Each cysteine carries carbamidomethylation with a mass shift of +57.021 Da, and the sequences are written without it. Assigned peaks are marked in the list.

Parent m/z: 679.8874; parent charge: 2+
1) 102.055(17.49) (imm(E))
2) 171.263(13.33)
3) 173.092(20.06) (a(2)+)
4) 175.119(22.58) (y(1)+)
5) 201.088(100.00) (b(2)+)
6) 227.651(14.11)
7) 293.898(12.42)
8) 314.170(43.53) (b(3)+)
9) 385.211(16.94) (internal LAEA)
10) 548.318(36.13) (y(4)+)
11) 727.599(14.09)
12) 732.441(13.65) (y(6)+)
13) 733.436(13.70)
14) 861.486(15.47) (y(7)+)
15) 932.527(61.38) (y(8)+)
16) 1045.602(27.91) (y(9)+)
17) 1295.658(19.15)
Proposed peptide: AEILAEALPYIR
Assignment confidence: 99%
Molecular formula: C63H103N15O18
Calculated monoisotopic mass: 1357.7606 Da
Error: -0.2 ppm
Share of listed intensity explained: 81%
Cleavages seen: 7 of 11

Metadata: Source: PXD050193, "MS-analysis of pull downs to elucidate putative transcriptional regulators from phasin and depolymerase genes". Source species: Cupriavidus necator H16. Recorded for this sample: strain: Re2058/pCB113 (derived from H16); material: promoter pull-down eluate from crude protein extract; medium: mineral salts medium with canola oil and urea; treatment: promoter DNA pull-down. The proteins had been digested by trypsin. The data come from Q Exactive HF. Peaks come from MaxQuant's processed lists, in which most multiply charged fragments are given as 1+.